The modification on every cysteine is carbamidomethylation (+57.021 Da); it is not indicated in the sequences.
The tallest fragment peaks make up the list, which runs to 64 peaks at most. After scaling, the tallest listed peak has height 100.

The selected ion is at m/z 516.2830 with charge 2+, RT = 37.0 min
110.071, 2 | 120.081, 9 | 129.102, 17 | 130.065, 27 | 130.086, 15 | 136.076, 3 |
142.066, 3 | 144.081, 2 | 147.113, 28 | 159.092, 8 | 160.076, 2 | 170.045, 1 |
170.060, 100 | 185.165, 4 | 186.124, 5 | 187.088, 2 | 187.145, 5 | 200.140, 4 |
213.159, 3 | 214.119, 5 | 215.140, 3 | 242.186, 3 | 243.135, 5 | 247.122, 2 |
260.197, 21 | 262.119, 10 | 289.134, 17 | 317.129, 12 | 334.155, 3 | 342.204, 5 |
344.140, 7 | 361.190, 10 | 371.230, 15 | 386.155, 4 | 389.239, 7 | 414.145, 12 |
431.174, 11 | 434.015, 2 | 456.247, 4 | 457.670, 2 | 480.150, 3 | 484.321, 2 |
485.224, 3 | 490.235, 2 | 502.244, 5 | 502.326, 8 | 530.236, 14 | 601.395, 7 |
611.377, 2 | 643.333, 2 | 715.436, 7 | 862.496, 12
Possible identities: unknown
Neutral mass: 1030.551 Da

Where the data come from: Conditions of this sample: organism: Plasmodium falciparum; strain: NF54; extract: streptavidin pull-down of biotinylated proteins; method: nanoLC-MS/MS Orbitrap Exploris 480 DDA positive mode. Digestion enzyme: trypsin. Fragmentation was carried out by HCD.